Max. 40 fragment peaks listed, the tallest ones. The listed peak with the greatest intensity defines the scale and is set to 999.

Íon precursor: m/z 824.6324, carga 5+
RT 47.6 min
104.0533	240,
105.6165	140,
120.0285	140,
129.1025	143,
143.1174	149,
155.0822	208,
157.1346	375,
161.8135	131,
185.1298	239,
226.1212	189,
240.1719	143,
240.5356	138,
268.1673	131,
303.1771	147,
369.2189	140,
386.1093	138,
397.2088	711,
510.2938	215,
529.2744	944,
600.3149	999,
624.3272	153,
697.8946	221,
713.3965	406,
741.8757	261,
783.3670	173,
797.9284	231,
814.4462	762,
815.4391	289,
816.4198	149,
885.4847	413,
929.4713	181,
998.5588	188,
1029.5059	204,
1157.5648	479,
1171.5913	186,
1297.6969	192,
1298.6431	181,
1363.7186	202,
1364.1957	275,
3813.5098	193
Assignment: AIVAATTHYNDPQVLAEVSKDLGEAMPGLEIATIAPEQR
Probability: 0.90
Next best: n/a
Modifications: none; Formula: C180H292N48O60S; Calculated monoisotopic mass: 4118.0994 Da; Error: +6.4 ppm; Explained intensity: 66%; Cleavages seen: 12 of 38; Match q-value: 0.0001; Protein: Pyridoxal 5'-phosphate synthase subunit PdxS (pdxS, A0A1M6LG50)
Peaks accounted for:
mz,ion
303.1771,y2
529.2744,y4
600.3149,y5
713.3965,y6
814.4462,y7
885.4847,y8
998.5588,y9
1297.6969,y12
697.8946,y13^2+
185.1298,b2
1157.5648,b11
797.9284,b15^2+
157.1346,a2
155.0822,int PG
226.1212,int PQ
268.1673,int PGL
397.2088,int PGLE
510.2938,int PGLEI
104.0533,M immonium

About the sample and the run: The sample under study is from Desulfofundulus sp. TPOSR. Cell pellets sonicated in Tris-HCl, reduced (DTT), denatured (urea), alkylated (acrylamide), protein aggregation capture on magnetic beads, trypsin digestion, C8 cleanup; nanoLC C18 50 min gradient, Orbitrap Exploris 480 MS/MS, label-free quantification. Conditions of this sample: strain: TPOSR (DSM 110707); genome: GCF_011393055.1; material: cells; treatment: lactate (20 mM) as electron donor; time: mid-exponential phase. For digestion, trypsin was used. For these measurements the instrument was Orbitrap Exploris 480 and fragmentation was done by HCD.